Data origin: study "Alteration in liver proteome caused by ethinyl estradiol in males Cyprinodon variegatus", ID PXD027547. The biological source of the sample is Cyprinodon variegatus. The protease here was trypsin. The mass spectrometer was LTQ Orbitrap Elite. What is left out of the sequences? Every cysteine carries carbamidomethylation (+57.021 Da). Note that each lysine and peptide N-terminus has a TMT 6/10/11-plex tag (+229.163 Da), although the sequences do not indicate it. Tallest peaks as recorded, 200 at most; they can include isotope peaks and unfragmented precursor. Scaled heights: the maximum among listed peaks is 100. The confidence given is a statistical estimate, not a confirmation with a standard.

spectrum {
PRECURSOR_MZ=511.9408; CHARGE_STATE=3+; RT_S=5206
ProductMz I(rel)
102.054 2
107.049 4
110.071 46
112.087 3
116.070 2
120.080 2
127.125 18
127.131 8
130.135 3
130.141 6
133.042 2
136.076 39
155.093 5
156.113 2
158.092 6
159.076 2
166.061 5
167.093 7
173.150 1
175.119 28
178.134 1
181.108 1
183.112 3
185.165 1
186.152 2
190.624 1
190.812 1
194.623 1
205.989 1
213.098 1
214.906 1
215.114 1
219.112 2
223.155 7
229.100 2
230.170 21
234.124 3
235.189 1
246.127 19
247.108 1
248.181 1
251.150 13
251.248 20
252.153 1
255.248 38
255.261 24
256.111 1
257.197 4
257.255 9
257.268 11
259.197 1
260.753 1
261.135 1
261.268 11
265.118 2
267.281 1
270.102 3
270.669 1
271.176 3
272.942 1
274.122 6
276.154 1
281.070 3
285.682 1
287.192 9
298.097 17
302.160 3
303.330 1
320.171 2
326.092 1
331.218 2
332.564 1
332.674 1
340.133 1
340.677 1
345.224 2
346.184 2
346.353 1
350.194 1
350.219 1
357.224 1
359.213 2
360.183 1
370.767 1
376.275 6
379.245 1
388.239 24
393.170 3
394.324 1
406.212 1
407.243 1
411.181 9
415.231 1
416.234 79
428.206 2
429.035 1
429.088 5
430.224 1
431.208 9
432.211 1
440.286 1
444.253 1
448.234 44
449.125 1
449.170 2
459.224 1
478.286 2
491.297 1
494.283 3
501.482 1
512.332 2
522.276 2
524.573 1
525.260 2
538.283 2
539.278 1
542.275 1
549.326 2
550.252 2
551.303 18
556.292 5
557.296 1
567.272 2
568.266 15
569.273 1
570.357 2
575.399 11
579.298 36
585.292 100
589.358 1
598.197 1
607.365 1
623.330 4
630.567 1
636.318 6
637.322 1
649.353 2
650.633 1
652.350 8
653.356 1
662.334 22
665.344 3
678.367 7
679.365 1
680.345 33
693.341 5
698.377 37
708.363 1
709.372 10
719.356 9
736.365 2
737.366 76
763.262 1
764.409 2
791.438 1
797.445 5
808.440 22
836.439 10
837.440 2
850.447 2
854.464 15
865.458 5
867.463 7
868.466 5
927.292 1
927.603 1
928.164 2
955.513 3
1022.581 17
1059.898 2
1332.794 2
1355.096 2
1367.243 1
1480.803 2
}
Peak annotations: 175.119 [y_1 +R], 448.234 [y_3 +CL], 585.292 [y_4 +H], 698.377 [y_5 +L], 797.445 [y_6 +V], 854.464 [y_7 +G], 955.513 [y_8 +T], 287.192 [b_1 +G], 416.234 [b_2 +E], 579.298 [b_3 +Y], 680.345 [b_4 +T], 737.366 [b_5 +G], 836.439 [b_6 +V], 158.092 [y_1-NH3], 271.176 [y_2-NH3], 430.224 [y_3-H2O], 431.208 [y_3-NH3], 568.266 [y_4-NH3], 662.334 [b_4-H2O], 719.356 [b_5-H2O], 259.197 [a_1], 388.239 [a_2], 551.303 [a_3], 652.350 [a_4], 709.372 [a_5], 808.440 [a_6], 159.076 [int. TG], 223.155 [int. LH-CO], 246.127 [int. CL-CO], 247.108 [int. YT-H2O], 251.150 [int. LH], 265.118 [int. YT], 270.102 [int. HC-CO], 274.122 [int. CL], 298.097 [int. HC], 350.219 [int. VLH], 407.243 [int. GVLH], 411.181 [int. LHC], 102.054 [immonium E], 110.071 [immonium H], 112.087 [immonium R-NH3], 133.042 [immonium C(cam)], 136.076 [immonium Y], 230.170 [intact tag], 127.125 [reporter ion], 127.131 [reporter ion], 130.135 [reporter ion], 130.141 [reporter ion], 252.153 [int. LH iso1], 432.211 [y_3-NH3 iso1], 569.273 [y_4-NH3 iso1], 653.356 [a_4 iso1], 837.440 [b_6 iso1]
First choice: GEYTGVLHCLR - 99%
Modified residues: only the fixed ones | Elemental formula: C64[13C]4H109N18[15N]O19S | Monoisotopic mass: 1532.7972 Da | Matched intensity: 70% | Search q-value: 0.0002 | From protein: Mitochondrial dicarboxylate carrier (A0A3Q2D7N2) | Protein positions: 231-241 | Observed mass: 1532.801 Da